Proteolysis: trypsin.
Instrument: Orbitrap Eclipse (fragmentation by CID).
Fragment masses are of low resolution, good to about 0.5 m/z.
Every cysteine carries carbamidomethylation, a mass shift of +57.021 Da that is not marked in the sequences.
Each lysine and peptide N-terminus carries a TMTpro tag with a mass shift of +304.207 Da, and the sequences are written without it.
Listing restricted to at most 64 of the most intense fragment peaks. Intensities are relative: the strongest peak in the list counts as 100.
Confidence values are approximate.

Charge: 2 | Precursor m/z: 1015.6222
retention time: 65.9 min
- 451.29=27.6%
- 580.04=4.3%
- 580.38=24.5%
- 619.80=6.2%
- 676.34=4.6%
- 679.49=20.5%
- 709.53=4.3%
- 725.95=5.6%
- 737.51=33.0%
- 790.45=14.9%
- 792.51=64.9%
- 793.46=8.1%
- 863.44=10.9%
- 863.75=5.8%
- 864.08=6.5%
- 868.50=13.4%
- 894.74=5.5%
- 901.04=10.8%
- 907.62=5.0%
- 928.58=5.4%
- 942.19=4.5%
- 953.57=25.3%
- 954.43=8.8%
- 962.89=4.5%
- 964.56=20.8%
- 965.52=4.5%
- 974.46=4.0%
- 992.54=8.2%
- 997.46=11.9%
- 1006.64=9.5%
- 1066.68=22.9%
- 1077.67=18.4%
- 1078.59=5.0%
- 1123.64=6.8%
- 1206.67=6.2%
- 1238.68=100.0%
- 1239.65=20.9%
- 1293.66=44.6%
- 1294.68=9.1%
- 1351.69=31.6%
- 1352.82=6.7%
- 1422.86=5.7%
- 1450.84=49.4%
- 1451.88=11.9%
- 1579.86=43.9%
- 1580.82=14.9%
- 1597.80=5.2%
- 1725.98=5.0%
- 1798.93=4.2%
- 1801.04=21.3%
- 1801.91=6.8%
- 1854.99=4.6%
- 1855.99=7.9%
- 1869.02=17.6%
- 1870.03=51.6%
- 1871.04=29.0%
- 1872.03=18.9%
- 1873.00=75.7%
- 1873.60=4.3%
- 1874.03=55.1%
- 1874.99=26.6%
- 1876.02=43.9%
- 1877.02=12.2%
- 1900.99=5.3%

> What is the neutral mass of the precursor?
Using (m/z − 1.00728) × 2, the mass is 2029.230 Da.

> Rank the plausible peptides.
KSELGDIVEK - 99%

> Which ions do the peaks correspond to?
1238.68 is b6 | 792.51 is y4 | 1450.84 is b8 | 1293.66 is y9 | 1579.86 is b9 | 737.51 is b1 | 1351.69 is b7 | 451.29 is y1 | 953.57 is b3 | 580.38 is y2 | 1066.68 is b4 | 1239.65 is b6 iso1 | 964.56 is y6 | 679.49 is y3 | 1077.67 is y7 | 790.45 is b9^2+ | 1580.82 is b9 iso1 | 1451.88 is b8 iso1 | 1006.64 is precursor-H2O^2+ | 1294.68 is y9 iso1 | 954.43 is b3 iso1 | 793.46 is y4 iso1 | 1123.64 is b5 | 1352.82 is b7 iso1 | 1206.67 is y8 | 1422.86 is a8 | 725.95 is b8^2+ | 1078.59 is y7 iso1 | 907.62 is y5 | 965.52 is y6 iso1 | 709.53 is a1

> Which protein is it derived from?
Phosphate transport ATP-binding protein PstB (KY5_3812, A0A291QAK4), residues 118 to 127.

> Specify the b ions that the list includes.
b1, b3, b4, b5, b6, b7, b8 and b9.

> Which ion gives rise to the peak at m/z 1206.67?
m/z 1206.67 is due to y8, that is, the last 8 residues (ELGDIVEK), charge 1+.